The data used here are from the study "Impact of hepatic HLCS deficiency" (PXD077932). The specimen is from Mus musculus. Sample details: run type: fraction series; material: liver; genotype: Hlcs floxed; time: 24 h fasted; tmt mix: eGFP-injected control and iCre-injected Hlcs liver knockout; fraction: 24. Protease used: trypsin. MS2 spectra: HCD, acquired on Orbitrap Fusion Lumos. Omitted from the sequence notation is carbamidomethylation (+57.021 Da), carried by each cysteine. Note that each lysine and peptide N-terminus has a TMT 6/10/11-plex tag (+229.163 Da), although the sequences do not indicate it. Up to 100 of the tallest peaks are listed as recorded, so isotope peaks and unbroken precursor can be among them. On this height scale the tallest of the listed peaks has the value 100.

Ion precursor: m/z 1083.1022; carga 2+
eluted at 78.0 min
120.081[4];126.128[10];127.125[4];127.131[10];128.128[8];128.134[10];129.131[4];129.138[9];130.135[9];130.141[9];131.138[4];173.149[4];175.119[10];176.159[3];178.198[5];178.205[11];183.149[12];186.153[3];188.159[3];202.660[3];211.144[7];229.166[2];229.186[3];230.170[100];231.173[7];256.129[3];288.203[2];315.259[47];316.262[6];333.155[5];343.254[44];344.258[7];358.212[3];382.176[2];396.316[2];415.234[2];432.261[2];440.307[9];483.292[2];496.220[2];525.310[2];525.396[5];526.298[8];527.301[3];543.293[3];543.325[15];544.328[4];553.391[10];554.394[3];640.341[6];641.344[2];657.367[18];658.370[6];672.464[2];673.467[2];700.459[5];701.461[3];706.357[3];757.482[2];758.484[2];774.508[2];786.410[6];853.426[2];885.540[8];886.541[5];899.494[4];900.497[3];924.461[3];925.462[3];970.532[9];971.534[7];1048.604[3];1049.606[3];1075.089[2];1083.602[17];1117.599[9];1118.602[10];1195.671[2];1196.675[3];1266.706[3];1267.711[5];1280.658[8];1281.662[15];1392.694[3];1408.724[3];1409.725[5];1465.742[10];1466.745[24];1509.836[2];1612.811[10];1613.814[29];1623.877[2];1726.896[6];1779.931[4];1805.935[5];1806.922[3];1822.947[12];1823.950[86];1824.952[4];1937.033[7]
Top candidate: LPIFGQYFALENPGTIR
Estimated probability: 99%
Close rivals: none
Chemical formula: C100[13C]4H158N23[15N]O26
Cleavages seen: 14 of 16
From protein: Mitochondrial amidoxime-reducing component 1 (Mtarc1, Q9CW42)
Measured neutral mass: 2164.190 Da
Assignments: [(230.17, "cleaved tag"), (315.26, "a1"), (343.25, "b1"), (657.37, "y6"), (543.33, "y5"), (183.15, "int PI-CO"), (1822.95, "y16"), (1118.60, "y10 iso1"), (128.13, "reporter"), (126.13, "reporter"), (553.39, "b3"), (127.13, "reporter"), (1612.81, "y14"), (1465.74, "y13"), (175.12, "y1"), (129.14, "reporter"), (1117.60, "y10"), (970.53, "y9"), (440.31, "b2"), (130.14, "reporter"), (130.14, "reporter"), (1280.66, "y11"), (128.13, "reporter"), (526.30, "y5-NH3"), (885.54, "b6"), (971.53, "y9 iso1"), (211.14, "int PI"), (231.17, "cleaved tag iso1"), (344.26, "b1 iso1"), (658.37, "y6 iso1"), (316.26, "a1 iso1"), (640.34, "y6-NH3"), (786.41, "y7"), (700.46, "b4"), (1267.71, "b9 iso1"), (1805.94, "y16-NH3"), (886.54, "b6 iso1"), (525.40, "a3"), (333.16, "int FGQ"), (1409.73, "y12 iso1"), (899.49, "y8"), (127.13, "reporter"), (120.08, "imm F"), (131.14, "reporter"), (544.33, "y5 iso1"), (129.13, "reporter"), (554.39, "b3 iso1"), (358.21, "int PIF"), (1048.60, "b7"), (1196.68, "b8 iso1"), (1049.61, "b7 iso1"), (543.29, "int PIFGQ"), (706.36, "int PIFGQY"), (527.30, "y5-NH3 iso1"), (1266.71, "b9"), (900.50, "y8 iso1"), (256.13, "int PGT"), (701.46, "b4 iso1"), (1408.72, "y12"), (641.34, "y6-NH3 iso1"), (1195.67, "b8"), (496.22, "int FGQY"), (525.31, "y5-H2O"), (757.48, "b5"), (672.46, "a4"), (758.48, "b5 iso1"), (288.20, "y2"), (415.23, "int PIFG"), (382.18, "int YFA")]